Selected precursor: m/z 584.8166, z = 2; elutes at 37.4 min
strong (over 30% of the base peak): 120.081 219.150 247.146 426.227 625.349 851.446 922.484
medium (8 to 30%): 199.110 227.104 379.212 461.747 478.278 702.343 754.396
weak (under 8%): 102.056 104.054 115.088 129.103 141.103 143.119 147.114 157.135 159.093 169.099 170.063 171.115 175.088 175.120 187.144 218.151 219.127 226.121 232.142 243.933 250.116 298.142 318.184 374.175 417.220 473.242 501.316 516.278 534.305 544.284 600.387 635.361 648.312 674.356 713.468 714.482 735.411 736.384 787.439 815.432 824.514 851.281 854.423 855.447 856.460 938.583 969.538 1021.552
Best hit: FVAPEFVFGR
Confidence: 0.99
Modifications: none; Chemical formula: C58H81N13O13; Calculated mass: 1167.6077 Da; Precursor mass error: +9.4 ppm; Intensity explained: 85%; Protein match: Alcohol dehydrogenase (C3Y92_10025, A0A4P6HLS0); Measured neutral mass: 1167.619 Da; Order not fixed by the main ion series: none
Interpreted peaks: {"102.06": "E immonium", "120.08": "F immonium", "141.10": "internal AP-CO", "143.12": "internal VA-CO", "169.10": "internal AP", "171.12": "internal VA", "175.12": "y1", "199.11": "internal PE-CO", "219.15": "a2", "227.10": "internal PE", "232.14": "y2", "247.15": "b2", "298.14": "internal APE", "318.18": "b3", "374.18": "internal PEF", "379.21": "y3", "417.22": "y7-H2O++", "426.23": "y7++", "461.75": "y8++", "473.24": "internal PEFV", "478.28": "y4", "544.28": "b5", "625.35": "y5", "736.38": "y6-H2O", "754.40": "y6", "851.45": "y7", "922.48": "y8", "1021.55": "y9"}

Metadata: Experimental condition: material: cells; genotype: wild type; treatment: electron donor: methanol; dose: 20 mM; medium: sulfate basal medium with cobalt and vitamin B12; time: mid-exponential phase. Digestion was done with trypsin. MS/MS on Orbitrap Exploris 480, fragmentation by HCD.